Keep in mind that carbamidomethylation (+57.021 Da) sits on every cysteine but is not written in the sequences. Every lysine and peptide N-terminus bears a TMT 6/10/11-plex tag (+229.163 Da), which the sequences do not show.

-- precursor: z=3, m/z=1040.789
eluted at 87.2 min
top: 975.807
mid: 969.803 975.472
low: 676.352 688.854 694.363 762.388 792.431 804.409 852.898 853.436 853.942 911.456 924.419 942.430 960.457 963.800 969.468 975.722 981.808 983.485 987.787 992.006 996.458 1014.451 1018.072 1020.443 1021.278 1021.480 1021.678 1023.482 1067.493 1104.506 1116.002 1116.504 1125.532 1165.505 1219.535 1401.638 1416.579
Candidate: ESTFPS(ph)EDDVT(ph)FRQNADEEGTK - 0.85
Theoretical neutral mass: 3119.3415 Da
Explained intensity: 14%
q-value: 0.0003
From protein: EF-hand calcium-binding domain-containing protein, putative (PF3D7_1025000, Q8IJF4)
Position in protein: 247-268
Species: Plasmodium falciparum
Residues whose order the peaks leave open: E1-F4, P5-V10, R13-D17, E18-K22
Ion assignments: 676.352 is b4-H2O, 688.854 is y10²⁺, 694.363 is b4, 762.388 is y11²⁺, 792.431 is y5, 852.898 is y12²⁺, 853.436 is y13-H3PO4²⁺, 853.942 is y13-H3PO4²⁺ isotope, 1104.506 is b8-H3PO4, 1219.535 is b9-H3PO4, 1416.579 is b10

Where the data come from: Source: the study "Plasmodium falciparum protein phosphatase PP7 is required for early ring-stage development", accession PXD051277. Species sampled: Plasmodium falciparum 3D7. Experimental condition: strain: 3D7 DiCre PP7-HA:loxP; material: schizonts (saponin-lysed parasite pellet); medium: RPMI 1640 with Albumax II in human erythrocytes; extract: SMOAC phosphopeptide enrichment, basic reversed-phase fractionation; tmt channels: vehicle (DMSO) vs rapamycin-induced PP7 disruption, 5 each; fraction: fraction 4. Protein cleavage by trypsin. Spectra were recorded on Orbitrap Eclipse using CID fragmentation.